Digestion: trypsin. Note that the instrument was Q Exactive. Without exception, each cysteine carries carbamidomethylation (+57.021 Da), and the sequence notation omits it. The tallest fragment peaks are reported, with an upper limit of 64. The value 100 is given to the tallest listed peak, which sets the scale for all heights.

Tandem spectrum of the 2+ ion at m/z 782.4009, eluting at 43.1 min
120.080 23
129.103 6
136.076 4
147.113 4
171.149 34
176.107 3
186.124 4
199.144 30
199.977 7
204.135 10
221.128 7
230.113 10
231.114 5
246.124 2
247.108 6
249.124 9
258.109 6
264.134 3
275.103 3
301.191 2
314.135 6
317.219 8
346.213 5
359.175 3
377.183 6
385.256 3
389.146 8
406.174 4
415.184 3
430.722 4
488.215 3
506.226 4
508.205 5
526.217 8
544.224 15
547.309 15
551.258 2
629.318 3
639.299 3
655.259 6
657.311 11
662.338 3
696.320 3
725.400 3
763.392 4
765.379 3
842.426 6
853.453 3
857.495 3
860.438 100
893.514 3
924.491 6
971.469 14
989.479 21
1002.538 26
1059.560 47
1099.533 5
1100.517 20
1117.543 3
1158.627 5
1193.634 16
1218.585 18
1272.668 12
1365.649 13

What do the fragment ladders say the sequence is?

Charge 2+ and m/z 782.4009 put the neutral mass of the precursor at 1562.787 Da.

y series read C-terminus first; origin at water plus a proton (19.018):
y1 147.113: +128.095 = K
y2 204.135: +57.022 = G
y3 317.219: +113.084 = L/I
y5 547.309: +230.090 = tentatively E + T, or M + V, order unknown
y6 662.338: +115.029 = D
y7 763.392: +101.054 = T
y8 860.438: +97.046 = P
y9 989.479: +129.041 = E
y10 1117.543: +128.064 = Q
y11 1218.585: +101.042 = T
y12 1365.649: +147.064 = F
Interval from the last y ion to the full peptide (MH+): 198.15 = a gap consistent with V + V

Beginning at a proton (1.007), read the b ions from the N-terminus:
b2 199.144: +198.137 = a gap consistent with V + V
b3 346.213: +147.069 = F

Reading, N- to C-terminus: <198.137>FTQEPTD<230.090>LGK (unresolved stretches are given as masses). Mass does not tell L from I, so L stands for either.

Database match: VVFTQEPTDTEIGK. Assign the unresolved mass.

- VV: calculated 198.137, observed 198.137
- TE: calculated 230.090, observed 230.090
Peptide mass: 1562.783 Da (calculated).

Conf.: high, 99%
Ion assignments: y1 147.11, y2 204.14, y3 317.22, y5 547.31, y6 662.34, y7 763.39, y8 860.44, y8²⁺ 430.72, y9 989.48, y10 1117.54, y11 1218.59, y12 1365.65, b2 199.14, b3 346.21, y1-H2O 129.10, y2-H2O 186.12, y8-H2O 842.43, y9-H2O 971.47, y10-H2O 1099.53, a2 171.15, int FT-CO 221.13, int TQ 230.11, int FT-H2O 231.11, int FT 249.12, int QE 258.11, int PTD 314.14, int FTQ-H2O 359.18, int FTQ 377.18, int PTDT 415.18, int FTQE 506.23, int PTDTE 544.22, int PTDTEI 657.31, imm F 120.08